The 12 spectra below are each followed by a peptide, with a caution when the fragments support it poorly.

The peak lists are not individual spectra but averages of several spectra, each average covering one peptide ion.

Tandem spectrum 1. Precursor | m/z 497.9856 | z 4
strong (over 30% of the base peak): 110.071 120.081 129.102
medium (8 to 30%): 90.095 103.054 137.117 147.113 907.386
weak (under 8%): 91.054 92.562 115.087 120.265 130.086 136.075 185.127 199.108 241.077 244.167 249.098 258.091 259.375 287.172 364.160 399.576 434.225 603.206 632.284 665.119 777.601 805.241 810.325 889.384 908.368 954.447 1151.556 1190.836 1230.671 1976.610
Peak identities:
147.113: y1 +K
434.225: y4 +EGT
810.325: y7 +C[+57.0215]SE
907.386: y8 +P
954.447: b9
129.102: y1-H2O
130.086: y1-NH3
287.172: y3-H2O
632.284: y6-H2O
889.384: y8-H2O
241.077: internal-HC
258.091: internal-PC[+57.0215]
364.160: internal-PEH
603.206: internal-PC[+57.0215]SEE
110.071: immonium H
120.081: immonium F
Likeliest peptide: FPEHCGIGIKPC[+57.0215]SEEGTK - fairly high, 90%
Calculated mass: 1987.9132 Da; Protein: Isocitrate dehydrogenase [NADP] (icd, P08200); Location: 190-207

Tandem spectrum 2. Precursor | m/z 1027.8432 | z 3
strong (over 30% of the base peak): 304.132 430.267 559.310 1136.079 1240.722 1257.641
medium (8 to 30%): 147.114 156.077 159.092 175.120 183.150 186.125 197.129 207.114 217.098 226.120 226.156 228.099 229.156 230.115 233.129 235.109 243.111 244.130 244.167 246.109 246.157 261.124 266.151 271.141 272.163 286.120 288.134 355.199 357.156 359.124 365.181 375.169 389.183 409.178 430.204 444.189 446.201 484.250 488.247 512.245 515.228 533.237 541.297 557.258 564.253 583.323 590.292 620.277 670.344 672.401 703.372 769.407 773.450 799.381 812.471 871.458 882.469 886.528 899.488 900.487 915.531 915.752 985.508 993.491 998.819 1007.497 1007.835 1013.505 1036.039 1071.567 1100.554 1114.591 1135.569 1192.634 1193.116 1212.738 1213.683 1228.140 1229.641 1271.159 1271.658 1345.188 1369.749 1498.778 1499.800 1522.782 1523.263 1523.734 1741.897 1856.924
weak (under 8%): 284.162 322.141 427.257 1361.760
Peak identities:
147.114: y1 +K
430.267: y4 +PSV
559.310: y5 +E
672.401: y6 +I
773.450: y7 +T
886.528: y8 +L
1240.722: y11 +PEK
1369.749: y12 +E
1498.778: y13 +E
1741.897: y15 +N[+0.9840]Q
871.458: y15^2
1856.924: y16 +D
985.508: y17^2 +L
1036.039: y18^2 +T
1100.554: y19^2 +E
1136.079: y20^2 +A
1192.634: y21^2 +L
1228.140: y22^2 +A
1271.658: y23^2 +S
1345.188: y24^2 +F
235.109: b2 +FS
322.141: b3 +S
229.156: y2-NH3
541.297: y5-H2O
217.098: b2-H2O
304.132: b3-H2O
375.169: b4-H2O
993.491: b10-H2O
207.114: a2
228.099: internal-SSA-H2O
246.109: internal-SSA
266.151: internal-PSV-H2O
272.163: internal-SAL
284.162: internal-PSV
355.199: internal-PEK
359.124: internal-DN[+0.9840]Q
484.250: internal-EPEK
1193.116: y21^2+i
1499.800: y13+i
Likeliest peptide: FSSAFSALAETLDN[+0.9840]QEEPEKLTIEPSVK - high, 99%
Calculated mass: 3080.5078 Da

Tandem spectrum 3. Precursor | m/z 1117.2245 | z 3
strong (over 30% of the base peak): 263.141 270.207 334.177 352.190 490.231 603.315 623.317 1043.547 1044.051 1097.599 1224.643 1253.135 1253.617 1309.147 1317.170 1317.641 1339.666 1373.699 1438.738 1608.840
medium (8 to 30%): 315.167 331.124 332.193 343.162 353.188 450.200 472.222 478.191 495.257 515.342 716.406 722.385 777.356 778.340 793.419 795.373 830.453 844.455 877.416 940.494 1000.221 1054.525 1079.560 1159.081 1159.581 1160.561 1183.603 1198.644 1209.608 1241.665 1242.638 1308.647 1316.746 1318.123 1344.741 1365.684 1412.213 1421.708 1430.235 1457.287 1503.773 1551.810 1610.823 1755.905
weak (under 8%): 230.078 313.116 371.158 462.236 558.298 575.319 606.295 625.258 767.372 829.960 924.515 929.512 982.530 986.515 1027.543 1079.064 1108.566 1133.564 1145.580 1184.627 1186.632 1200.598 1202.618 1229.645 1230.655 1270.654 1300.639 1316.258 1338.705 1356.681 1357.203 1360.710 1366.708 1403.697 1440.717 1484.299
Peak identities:
515.342: y4
830.453: y14^2
1044.051: y18^2
1079.560: y19^2 +A
1159.581: y20^2 +C[+57.0215]
1253.617: y22^2 +ST
1317.641: y23^2 +Q
230.078: b3 +GGD
343.162: b4 +I
490.231: b5 +F
603.315: b6 +I
716.406: b7 +I
844.455: b8 +Q
986.515: y17-H2O^2
1308.647: y23-H2O^2
1309.147: y23-NH3^2
1365.684: y24-NH3^2
1421.708: y25-H2O^2
1551.810: y27-H2O^2
472.222: b5-H2O
315.167: a4
462.236: a5
575.319: a6
313.116: internal-TND-H2O
331.124: internal-TND
1318.123: y23^2+i
Likeliest peptide: GGDIFIIQSTC[+57.0215]APTNDN[+0.9840]LMELVVMVDALRR - low, 55% / GGDIFIIQSTC[+57.0215]APTN[+0.9840]DNLMELVVMVDALRR - very low, 35%
Localization is not certain.
Protein: Ribose-phosphate pyrophosphokinase (prs, P0A717); Location: 50-79

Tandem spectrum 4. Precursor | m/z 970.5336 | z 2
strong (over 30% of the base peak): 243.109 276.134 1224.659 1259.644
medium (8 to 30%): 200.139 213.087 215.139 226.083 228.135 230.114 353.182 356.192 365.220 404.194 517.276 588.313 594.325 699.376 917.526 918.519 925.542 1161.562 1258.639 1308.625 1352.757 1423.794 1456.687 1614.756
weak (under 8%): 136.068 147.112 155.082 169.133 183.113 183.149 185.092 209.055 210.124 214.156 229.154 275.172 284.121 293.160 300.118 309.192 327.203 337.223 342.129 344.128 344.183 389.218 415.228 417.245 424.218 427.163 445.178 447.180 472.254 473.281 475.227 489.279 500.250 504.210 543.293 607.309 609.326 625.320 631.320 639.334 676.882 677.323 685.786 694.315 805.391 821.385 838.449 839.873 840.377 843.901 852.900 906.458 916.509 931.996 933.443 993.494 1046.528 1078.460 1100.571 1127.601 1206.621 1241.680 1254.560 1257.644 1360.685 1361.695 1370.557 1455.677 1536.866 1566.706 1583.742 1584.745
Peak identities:
473.281: y4
699.376: y6 +PE
925.542: y8 +LI
1127.601: y10 +SD
1224.659: y11 +P
1352.757: y12 +K
676.882: y12^2
1423.794: y13 +A
1536.866: y14 +I
276.134: b3 +GAF
404.194: b4 +Q
517.276: b5 +I
588.313: b6 +A
1241.680: b12
1206.621: y11-H2O
500.250: b5-NH3
489.279: a5
300.118: internal-PSD
389.218: internal-FQI
Likeliest peptide: GAFQIAKPSDLIPELQGR - high, 99%
Calculated mass: 1939.0527 Da; Protein: ATP-dependent protease ATPase subunit HslU (hslU, P0A6H5); Location: 308-325

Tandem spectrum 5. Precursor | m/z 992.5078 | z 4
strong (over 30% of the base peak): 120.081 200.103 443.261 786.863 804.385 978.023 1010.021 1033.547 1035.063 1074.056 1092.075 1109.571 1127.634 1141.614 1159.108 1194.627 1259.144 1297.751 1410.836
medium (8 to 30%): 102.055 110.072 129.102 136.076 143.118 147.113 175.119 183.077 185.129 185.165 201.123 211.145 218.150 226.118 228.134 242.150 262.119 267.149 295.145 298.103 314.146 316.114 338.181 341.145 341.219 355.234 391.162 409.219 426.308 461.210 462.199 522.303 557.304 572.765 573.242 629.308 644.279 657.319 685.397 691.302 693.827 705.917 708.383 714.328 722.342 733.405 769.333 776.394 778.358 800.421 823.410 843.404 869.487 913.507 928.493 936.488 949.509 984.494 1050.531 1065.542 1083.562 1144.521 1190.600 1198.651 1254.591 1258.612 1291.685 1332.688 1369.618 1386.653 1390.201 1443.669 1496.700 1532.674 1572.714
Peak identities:
147.113: y1 +K
218.150: y2 +A
443.261: y4 +PQ
557.304: y5 +N
685.397: y6 +K
800.421: y7 +D
913.507: y8 +L
1127.634: y10 +TL
1297.751: y12 +GL
1410.836: y13 +I
705.917: y13^2
869.487: y17^2
949.509: y18^2 +C[+57.0215]
978.023: y19^2 +G
1092.075: y21^2 +DL
1141.614: y22^2 +V
295.145: b2 +FF
691.302: b5 +MQH
804.385: b6 +L
1144.521: b9 +PEN
572.765: b9^2
629.308: b10^2 +L
1386.653: b11 +E
693.827: b11^2
1443.669: b12 +G
722.342: b12^2
1572.714: b13 +E
786.863: b13^2
843.404: b14^2 +I
129.102: y1-H2O
201.123: y2-NH3
1083.562: y21-NH3^2
1369.618: b11-NH3
778.358: b13-NH3^2
267.149: a2
776.394: a6
200.103: internal-QA
211.145: internal-LP
226.118: internal-PQ
228.134: internal-NL
298.103: internal-EGE-H2O
316.114: internal-EGE
341.145: internal-PEN
102.055: immonium E
110.072: immonium H
120.081: immonium F
Likeliest peptide: FFMQHLPENLEGEIVDLGC[+57.0215]GNGVIGLTLLDKNPQAK - high, 99%
Calculated mass: 3966.0019 Da; Protein: Ribosomal RNA large subunit methyltransferase G (rlmG, P42596); Location: 219-254

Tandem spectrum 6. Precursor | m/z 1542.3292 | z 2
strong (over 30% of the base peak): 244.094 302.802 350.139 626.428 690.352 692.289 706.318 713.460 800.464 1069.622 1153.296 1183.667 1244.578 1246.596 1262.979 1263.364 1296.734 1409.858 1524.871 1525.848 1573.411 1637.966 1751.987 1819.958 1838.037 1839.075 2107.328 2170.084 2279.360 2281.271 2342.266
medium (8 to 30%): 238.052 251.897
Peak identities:
626.428: y6
713.460: y7 +S
1069.622: y11
1183.667: y12 +N
1296.734: y13 +I
1409.858: y14 +L
1524.871: y15 +D
1637.966: y16 +L
1838.037: y18 +SI
2279.360: y22
244.094: b3 +GDA
692.289: b7
1246.596: b12
350.139: internal-ADY
Likeliest peptide: GDAVADYIIDNVSILDLINGGEISGPIVIK - fairly high, 90%
Calculated mass: 3082.6438 Da; Protein: Adenine deaminase (ade, P31441); Location: 26-55

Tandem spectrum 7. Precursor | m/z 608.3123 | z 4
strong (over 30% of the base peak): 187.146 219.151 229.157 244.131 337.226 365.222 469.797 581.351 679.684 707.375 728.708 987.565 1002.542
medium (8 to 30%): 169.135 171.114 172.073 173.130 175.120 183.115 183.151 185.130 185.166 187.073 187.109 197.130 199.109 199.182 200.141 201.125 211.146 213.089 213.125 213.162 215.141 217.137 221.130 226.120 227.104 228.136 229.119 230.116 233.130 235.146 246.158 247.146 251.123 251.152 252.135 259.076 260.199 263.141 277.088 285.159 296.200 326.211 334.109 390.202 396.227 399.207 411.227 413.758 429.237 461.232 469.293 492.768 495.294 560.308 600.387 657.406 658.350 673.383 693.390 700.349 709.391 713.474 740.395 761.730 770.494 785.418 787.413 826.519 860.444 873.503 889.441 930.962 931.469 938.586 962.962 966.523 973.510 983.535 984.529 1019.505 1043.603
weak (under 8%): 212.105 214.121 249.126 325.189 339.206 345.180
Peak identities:
260.199: y2 +LK
785.418: y7
679.684: y18^3
728.708: y19^3 +F
761.730: y20^3 +V
247.146: b2 +FV
931.469: b16-H2O^2
219.151: a2
Likeliest peptide: FVFPRPM[+15.9949]TDRPGLDFSFSGLK - fairly high, 90%
Calculated mass: 2429.2202 Da; Protein: tRNA N6-adenosine threonylcarbamoyltransferase (tsaD, P05852); Location: 195-215

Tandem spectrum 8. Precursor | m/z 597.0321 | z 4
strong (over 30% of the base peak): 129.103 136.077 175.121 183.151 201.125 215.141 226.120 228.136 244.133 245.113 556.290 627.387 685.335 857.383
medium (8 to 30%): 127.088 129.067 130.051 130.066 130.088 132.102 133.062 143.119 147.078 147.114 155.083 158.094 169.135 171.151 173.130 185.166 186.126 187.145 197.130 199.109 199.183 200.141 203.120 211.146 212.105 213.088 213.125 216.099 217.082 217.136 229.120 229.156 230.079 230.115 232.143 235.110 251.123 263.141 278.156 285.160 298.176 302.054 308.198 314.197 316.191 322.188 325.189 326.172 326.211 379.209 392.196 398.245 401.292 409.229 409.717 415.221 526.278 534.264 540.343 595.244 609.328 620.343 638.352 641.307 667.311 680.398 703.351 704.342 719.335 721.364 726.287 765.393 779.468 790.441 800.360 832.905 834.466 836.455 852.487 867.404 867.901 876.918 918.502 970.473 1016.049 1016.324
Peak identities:
175.121: y1 +R
401.292: y3 +IL
627.387: y5 +PE
314.197: y5^2
790.441: y6 +Y
918.502: y7 +Q
667.311: y11^2
158.094: y1-NH3
765.393: y13-H2O^2
251.123: a2
136.077: immonium Y
Likeliest peptide: FMGEPEFTIDNADQYPEILR - fairly high, 90%
Calculated mass: 2384.0995 Da; Protein: Glycine--tRNA ligase beta subunit (glyS, P00961); Location: 191-210

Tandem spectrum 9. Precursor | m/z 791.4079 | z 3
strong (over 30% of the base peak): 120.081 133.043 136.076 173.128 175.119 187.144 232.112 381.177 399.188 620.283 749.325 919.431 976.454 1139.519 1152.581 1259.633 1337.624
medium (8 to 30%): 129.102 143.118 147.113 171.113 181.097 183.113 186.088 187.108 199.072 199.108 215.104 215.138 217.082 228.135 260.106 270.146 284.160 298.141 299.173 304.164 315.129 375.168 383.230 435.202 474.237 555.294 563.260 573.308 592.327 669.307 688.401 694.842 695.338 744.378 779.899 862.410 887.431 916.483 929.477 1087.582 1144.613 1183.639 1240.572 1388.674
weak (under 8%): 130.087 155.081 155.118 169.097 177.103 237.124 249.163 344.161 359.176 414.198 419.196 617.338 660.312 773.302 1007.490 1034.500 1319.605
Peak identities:
175.119: y1 +R
688.401: y6
1087.582: y9 +HYV
1144.613: y10 +G
1259.633: y11 +N[+0.9840]
1388.674: y12 +E
694.842: y12^2
744.378: y13^2 +V
779.899: y14^2 +A
217.082: b2 +ES
1007.490: b19^2
199.072: b2-H2O
298.141: b3-H2O
399.188: b4-H2O
299.173: internal-GQL
136.076: immonium Y
695.338: y12^2+i
Likeliest peptide: ESVTVGQLAVEN[+0.9840]GHYVVETLAR - high, 99%
Calculated mass: 2371.2020 Da

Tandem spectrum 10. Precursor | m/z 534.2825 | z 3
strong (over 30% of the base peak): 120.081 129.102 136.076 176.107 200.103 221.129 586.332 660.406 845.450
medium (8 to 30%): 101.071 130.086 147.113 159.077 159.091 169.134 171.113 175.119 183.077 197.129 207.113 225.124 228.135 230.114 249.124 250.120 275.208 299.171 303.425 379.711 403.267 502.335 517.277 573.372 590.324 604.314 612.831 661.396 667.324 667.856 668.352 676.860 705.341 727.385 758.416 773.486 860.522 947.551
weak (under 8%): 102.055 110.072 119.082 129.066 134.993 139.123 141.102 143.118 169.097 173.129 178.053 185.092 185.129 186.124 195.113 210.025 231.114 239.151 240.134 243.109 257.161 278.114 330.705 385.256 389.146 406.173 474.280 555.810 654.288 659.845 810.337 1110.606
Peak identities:
147.113: y1 +K
275.208: y2 +K
403.267: y3 +Q
502.335: y4 +V
573.372: y5 +A
660.406: y6 +S
330.705: y6^2
773.486: y7 +L
860.522: y8 +S
947.551: y9 +S
474.280: y9^2
1110.606: y10 +Y
555.810: y10^2
612.831: y11^2 +N
676.860: y12^2 +Q
727.385: y13^2 +T
249.124: b2 +FT
654.288: b5 +QNY
129.102: y1-H2O
130.086: y1-NH3
385.256: y3-H2O
604.314: y11-NH3^2
667.856: y12-H2O^2
668.352: y12-NH3^2
231.114: b2-H2O
810.337: b7-H2O
221.129: a2
143.118: internal-AV-CO
159.077: internal-SA
171.113: internal-AV
228.135: internal-VQ
230.114: internal-TQ
243.109: internal-QN
250.120: internal-NY-CO
257.161: internal-QK
278.114: internal-NY
299.171: internal-AVQ
406.173: internal-QNY
101.071: immonium Q
120.081: immonium F
136.076: immonium Y
Likeliest peptide: FTQNYSSLSAVQKK - high, 99%
Calculated mass: 1599.8257 Da

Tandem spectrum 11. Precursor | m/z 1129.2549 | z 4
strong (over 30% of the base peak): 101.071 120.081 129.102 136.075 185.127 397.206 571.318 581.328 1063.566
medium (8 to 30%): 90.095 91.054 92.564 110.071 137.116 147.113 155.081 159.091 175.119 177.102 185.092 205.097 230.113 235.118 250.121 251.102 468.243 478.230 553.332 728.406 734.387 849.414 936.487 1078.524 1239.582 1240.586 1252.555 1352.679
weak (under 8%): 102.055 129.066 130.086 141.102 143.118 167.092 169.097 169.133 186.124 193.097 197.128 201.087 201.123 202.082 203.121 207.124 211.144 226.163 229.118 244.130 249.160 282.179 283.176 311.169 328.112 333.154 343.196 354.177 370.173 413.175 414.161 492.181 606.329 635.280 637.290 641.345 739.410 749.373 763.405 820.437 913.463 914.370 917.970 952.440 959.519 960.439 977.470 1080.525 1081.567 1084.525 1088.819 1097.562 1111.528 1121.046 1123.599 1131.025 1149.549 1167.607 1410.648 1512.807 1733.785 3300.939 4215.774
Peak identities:
147.113: y1 +K
250.121: y2 +C
478.230: y4 +DL
606.329: y5 +K
734.387: y7 +GA
849.414: y8 +D
977.470: y9 +Q
1078.524: y10 +T
1149.549: y11 +A
205.097: b2 +GF
333.154: b3 +Q
635.280: b6 +SNT
129.102: y1-H2O
130.086: y1-NH3
960.439: y9-NH3
1084.525: b11-NH3
177.102: a2
283.176: internal-GPK
328.112: internal-DPD
101.071: immonium Q
102.055: immonium E
110.071: immonium H
120.081: immonium F
136.075: immonium Y
Likeliest peptide: GFQSNTIGPKAVYFPHQASNYDPDYDYEC[+57.0215]ATQDGAKDLCK - fairly high, 90%
Calculated mass: 4512.9903 Da; Protein: Outer membrane protein assembly factor BamA (bamA, P0A940); Location: 662-701

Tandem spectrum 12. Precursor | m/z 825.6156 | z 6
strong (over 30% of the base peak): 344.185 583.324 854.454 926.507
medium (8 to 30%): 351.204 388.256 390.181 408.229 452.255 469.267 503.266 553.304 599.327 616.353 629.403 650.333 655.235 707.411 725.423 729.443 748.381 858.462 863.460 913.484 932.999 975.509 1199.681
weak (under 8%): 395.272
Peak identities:
351.204: y3 +FGK
452.255: y4 +T
863.460: y16^2
390.181: b3 +FNQ
503.266: b4 +L
616.353: b5 +I
729.443: b6 +L
854.454: y16-H2O^2
599.327: b5-NH3
344.185: internal-LET
Likeliest peptide: FNQLILETAGVPQTVELAVEIAGPHAQLALVGTLHQDLHLTSATFGK - low, 60%

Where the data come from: Source organism: Escherichia coli. Note that fragmentation was by HCD.